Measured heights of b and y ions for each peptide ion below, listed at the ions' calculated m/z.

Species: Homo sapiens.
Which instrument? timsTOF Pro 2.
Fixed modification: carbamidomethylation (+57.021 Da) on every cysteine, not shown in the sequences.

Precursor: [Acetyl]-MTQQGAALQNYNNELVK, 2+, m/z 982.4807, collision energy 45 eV
359.265 (10000) [y3]
403.165 (4482) [b3]
488.308 (3965) [y4]
531.223 (4827) [b4]
588.245 (8447) [b5]
659.282 (4482) [b6]
716.394 (7412) [y6]
730.319 (8965) [b7]
843.403 (6206) [b8]
879.457 (3965) [y7]
993.500 (2241) [y8]
1121.559 (4138) [y9]
1234.643 (3794) [y10]
1433.738 (3965) [y13]

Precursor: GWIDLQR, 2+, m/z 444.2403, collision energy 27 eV
244.108 (1948) [b2]
303.178 (1083) [y2]
357.192 (84) [b3]
416.262 (3601) [y3]
472.219 (218) [b4]
531.289 (10000) [y4]
585.303 (176) [b5]
644.373 (9956) [y5]

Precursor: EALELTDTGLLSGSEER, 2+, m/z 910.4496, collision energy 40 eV
201.087 (1153) [b2]
304.162 (1704) [y2]
314.171 (3984) [b3]
433.204 (2432) [y3]
443.214 (9497) [b4]
520.236 (1930) [y4]
556.298 (5640) [b5]
577.258 (7520) [y5]
657.345 (3936) [b6]
664.290 (10000) [y6]
772.372 (2482) [b7]
777.374 (5239) [y7]
873.420 (2883) [b8]
890.458 (1954) [y8]
930.441 (1680) [b9]
947.479 (3484) [y9]
1043.526 (1880) [b10]
1048.527 (2406) [y10]
1156.610 (1478) [b11]
1163.554 (3057) [y11]
1243.642 (1103) [b12]
1264.602 (3008) [y12]
1377.686 (1354) [y13]

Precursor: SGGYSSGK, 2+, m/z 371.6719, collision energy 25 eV
204.134 (1635) [y2]
291.166 (1779) [y3]
365.146 (2163) [b4]
378.198 (10000) [y4]
541.262 (2163) [y5]
598.283 (2452) [y6]
655.305 (2837) [y7]

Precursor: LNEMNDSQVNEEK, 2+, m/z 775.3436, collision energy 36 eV
276.155 (2791) [y2]
357.177 (5581) [b3]
519.241 (6743) [y4]
602.260 (10000) [b5]
618.309 (8604) [y5]
746.368 (5117) [y6]
804.319 (6514) [b7]
833.400 (6978) [y7]
948.427 (5117) [y8]
1145.489 (2325) [b10]

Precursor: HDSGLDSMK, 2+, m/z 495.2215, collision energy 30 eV
253.093 (4954) [b2]
278.153 (2617) [y2]
340.125 (1028) [b3]
365.185 (934) [y3]
397.147 (4207) [b4]
480.212 (6636) [y4]
510.231 (10000) [b5]
593.296 (2150) [y5]
625.258 (8037) [b6]
650.318 (1121) [y6]
712.290 (5513) [b7]
737.350 (1121) [y7]
843.330 (2150) [b8]
852.377 (2991) [y8]

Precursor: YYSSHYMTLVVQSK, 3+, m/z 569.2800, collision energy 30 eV
234.145 (3882) [y2]
280.674 (3530) [y5^2]
327.134 (2705) [b2]
362.203 (8296) [y3]
401.164 (3882) [b6^2]
414.166 (2177) [b3]
461.272 (10000) [y4]
517.208 (3176) [b8^2]
560.340 (5117) [y5]
603.321 (3059) [y10^2]
638.257 (706) [b5]
646.837 (4058) [y11^2]
673.424 (706) [y6]
690.353 (3589) [y12^2]
771.885 (6177) [y13^2]
774.472 (3118) [y7]
801.320 (3765) [b6]
905.512 (588) [y8]
932.361 (2764) [b7]
1033.408 (588) [b8]
1068.576 (3940) [y9]
1205.635 (1294) [y10]

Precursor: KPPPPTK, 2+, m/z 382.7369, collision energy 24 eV
226.155 (5444) [b2]
248.160 (4111) [y2]
345.213 (8335) [y3]
420.261 (4666) [b4]
442.266 (8442) [y4]
539.319 (10000) [y5]
618.361 (1444) [b6]
636.372 (5000) [y6]

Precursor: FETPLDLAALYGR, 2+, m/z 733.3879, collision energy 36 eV
232.140 (3982) [y2]
277.118 (6851) [b2]
378.166 (8428) [b3]
395.204 (3704) [y3]
475.219 (2314) [b4]
508.288 (3796) [y4]
579.325 (7407) [y5]
650.362 (2871) [y6]
703.330 (4075) [b6]
763.446 (4907) [y7]
816.414 (2686) [b7]
878.473 (10000) [y8]
887.451 (926) [b8]
991.557 (2037) [y9]
1071.572 (3425) [b10]
1088.610 (3611) [y10]
1189.658 (3796) [y11]